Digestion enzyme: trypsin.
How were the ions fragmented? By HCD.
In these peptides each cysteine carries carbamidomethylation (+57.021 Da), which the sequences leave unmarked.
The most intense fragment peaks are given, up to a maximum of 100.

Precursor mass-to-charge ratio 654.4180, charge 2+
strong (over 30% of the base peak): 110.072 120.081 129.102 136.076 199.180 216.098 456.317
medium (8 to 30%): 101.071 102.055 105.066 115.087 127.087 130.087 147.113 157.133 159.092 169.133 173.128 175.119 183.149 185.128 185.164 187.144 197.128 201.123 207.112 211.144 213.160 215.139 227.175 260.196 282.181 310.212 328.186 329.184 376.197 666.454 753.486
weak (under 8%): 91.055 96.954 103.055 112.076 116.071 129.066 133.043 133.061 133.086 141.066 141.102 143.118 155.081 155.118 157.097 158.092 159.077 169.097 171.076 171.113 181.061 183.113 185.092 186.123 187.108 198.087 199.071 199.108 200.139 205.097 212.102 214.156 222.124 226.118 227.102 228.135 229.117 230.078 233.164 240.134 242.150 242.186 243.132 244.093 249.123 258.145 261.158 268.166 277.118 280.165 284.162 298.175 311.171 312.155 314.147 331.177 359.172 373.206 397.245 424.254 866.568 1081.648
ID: ILSQISPLPVLK, 0.99
Modifications: none; Formula: C62H110N14O16; Monoisotopic mass: 1306.8224 Da; Intensity explained: 26%; Neutral mass: 1306.821 Da; Cleavage: one end was not made by the enzyme
Explained peaks: {"y(1)": 147.113, "y(2)": 260.196, "y(4)": 456.317, "y(6)": 666.454, "y(7)": 753.486, "y(8)": 866.568, "b(2)": 227.175, "y(1)-H2O": 129.102, "y(1)-NH3": 130.087, "y(2)-H2O": 242.186, "b(4)-H2O": 424.254, "a(2)": 199.180, "imm Q": 101.071}